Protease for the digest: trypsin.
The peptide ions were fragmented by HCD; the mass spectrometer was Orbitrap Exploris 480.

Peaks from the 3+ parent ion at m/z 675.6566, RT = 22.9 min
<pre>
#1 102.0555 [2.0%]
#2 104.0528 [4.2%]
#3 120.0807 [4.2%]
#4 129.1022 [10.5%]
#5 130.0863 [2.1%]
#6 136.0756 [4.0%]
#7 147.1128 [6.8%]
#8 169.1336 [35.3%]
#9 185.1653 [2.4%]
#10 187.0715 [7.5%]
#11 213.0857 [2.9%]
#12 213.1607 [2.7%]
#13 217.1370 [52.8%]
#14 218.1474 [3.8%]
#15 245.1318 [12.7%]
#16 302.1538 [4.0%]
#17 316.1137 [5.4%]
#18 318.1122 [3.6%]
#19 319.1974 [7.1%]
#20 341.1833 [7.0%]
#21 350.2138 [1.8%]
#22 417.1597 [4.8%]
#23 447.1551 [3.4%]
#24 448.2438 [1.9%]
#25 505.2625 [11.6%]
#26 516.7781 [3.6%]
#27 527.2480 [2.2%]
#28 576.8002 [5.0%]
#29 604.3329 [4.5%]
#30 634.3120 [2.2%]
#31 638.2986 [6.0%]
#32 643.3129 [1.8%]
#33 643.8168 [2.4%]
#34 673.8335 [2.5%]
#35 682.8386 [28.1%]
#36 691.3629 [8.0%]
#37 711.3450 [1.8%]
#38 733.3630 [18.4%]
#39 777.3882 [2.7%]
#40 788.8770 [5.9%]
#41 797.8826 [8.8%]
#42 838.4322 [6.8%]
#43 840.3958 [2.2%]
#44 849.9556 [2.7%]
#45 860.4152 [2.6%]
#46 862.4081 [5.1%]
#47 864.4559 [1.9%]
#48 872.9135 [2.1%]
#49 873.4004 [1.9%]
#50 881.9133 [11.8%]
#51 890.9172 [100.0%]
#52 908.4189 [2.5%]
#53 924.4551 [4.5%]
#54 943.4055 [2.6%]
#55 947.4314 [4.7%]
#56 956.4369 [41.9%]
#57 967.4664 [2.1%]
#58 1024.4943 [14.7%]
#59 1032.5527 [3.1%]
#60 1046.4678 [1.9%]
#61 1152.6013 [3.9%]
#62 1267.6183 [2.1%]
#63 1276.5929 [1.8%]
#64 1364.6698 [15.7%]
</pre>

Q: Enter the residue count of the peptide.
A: The peptide has 19 residues.

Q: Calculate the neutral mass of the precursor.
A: That works out to 2023.948 Da: (m/z − 1.00728) × 3.

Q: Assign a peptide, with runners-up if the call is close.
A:
1. IMGEETPDKGEFSVGETAK (confidence 99%)

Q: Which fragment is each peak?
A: 147.11 -> y1+ | 218.15 -> y2+ | 319.20 -> y3+ | 448.24 -> y4+ | 505.26 -> y5+ | 604.33 -> y6+ | 691.36 -> y7+ | 838.43 -> y8+ | 967.47 -> y9+ | 1024.49 -> y10+ | 1152.60 -> y11+ | 576.80 -> y11++ | 1267.62 -> y12+ | 634.31 -> y12++ | 1364.67 -> y13+ | 682.84 -> y13++ | 733.36 -> y14++ | 797.88 -> y15++ | 862.41 -> y16++ | 890.92 -> y17++ | 956.44 -> y18++ | 245.13 -> b2+ | 302.15 -> b3+ | 129.10 -> y1-H2O+ | 130.09 -> y1-NH3+ | 673.83 -> y13-H2O++ | 788.88 -> y15-H2O++ | 881.91 -> y17-H2O++ | 947.43 -> y18-H2O++ | 217.14 -> a2+ | 187.07 -> GE internal | 213.09 -> PD internal | 316.11 -> GEE internal | 318.11 -> MGE internal | 341.18 -> PDK internal | 417.16 -> GEET internal | 447.16 -> MGEE internal | 527.25 -> PDKGE internal | 102.06 -> immonium E | 104.05 -> immonium M | 120.08 -> immonium F

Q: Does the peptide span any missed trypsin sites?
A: Uncut after K9; total 1.

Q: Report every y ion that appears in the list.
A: y1, y2, y3, y4, y5, y6, y7, y8, y9, y10, y11, y12, y13, y14, y15, y16, y17 and y18.

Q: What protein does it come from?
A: Energy-dependent translational throttle protein EttA (ettA, F0RAF7, Cellulophaga lytica), residues 378 to 396.